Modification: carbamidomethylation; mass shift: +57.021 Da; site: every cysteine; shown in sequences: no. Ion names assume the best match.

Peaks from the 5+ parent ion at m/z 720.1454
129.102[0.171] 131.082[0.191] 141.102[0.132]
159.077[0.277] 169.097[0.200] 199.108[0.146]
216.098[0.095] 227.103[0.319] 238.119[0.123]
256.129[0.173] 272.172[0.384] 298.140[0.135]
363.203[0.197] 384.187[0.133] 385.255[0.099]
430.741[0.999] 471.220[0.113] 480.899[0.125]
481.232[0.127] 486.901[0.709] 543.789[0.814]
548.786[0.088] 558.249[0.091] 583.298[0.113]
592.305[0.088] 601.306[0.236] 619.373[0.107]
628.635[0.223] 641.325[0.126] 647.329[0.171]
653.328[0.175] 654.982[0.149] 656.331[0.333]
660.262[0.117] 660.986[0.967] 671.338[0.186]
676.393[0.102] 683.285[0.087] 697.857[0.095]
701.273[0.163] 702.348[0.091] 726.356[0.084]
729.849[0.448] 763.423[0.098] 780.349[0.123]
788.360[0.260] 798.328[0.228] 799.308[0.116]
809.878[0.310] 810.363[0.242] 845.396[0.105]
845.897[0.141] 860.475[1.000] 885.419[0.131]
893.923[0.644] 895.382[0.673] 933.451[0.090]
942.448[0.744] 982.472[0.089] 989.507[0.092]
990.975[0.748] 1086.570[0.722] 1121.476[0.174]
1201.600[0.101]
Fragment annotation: y2 +PR at 272.172 | y3 +L at 385.255 | y5 +PH at 619.373 | y6 +G at 676.393 | y7 +S at 763.423 | y8 +P at 860.475 | y8^2 at 430.741 | y10 +PE at 1086.570 | y10^2 at 543.789 | y11 +D at 1201.600 | y11^2 at 601.306 | y16^2 at 809.878 | y17^2 +A at 845.396 | y18^2 +P at 893.923 | y19^2 +P at 942.448 | y19^3 at 628.635 | y20^2 +P at 990.975 | y20^3 at 660.986 | b2 +AS at 159.077 | b3 +P at 256.129 | b6 +ASG at 471.220 | b13^2 at 592.305 | b15^2 +AS at 671.338 | y19-18^2 at 933.451 | b3-18 at 238.119 | b13-18^2 at 583.298 | b16-18^2 at 726.356 | a2 at 131.082 | int PA-28 at 141.102 | int PA at 169.097 | int PE-28 at 199.108 | int SQ at 216.098 | int PE at 227.103 | int PEA at 298.140 | int PPPA at 363.203 | int PASGA at 384.187 | int PEASQM[+15.9949] at 660.262 | y17^2 isotope at 845.897
Peptide: ASPASGASSIKPEASQM[+15.9949]PPPAGGTSDDPEPSGPHLPR [99%]
Formula: C151H238N44O56S; Monoisotopic mass: 3595.6849 Da; Mass error: +1.6 ppm; Share of listed intensity explained: 68%; Protein's organism: Homo sapiens

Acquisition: The sample was sourced from Homo sapiens. Protein cleavage by trypsin. The technique used to fragment the peptides was HCD.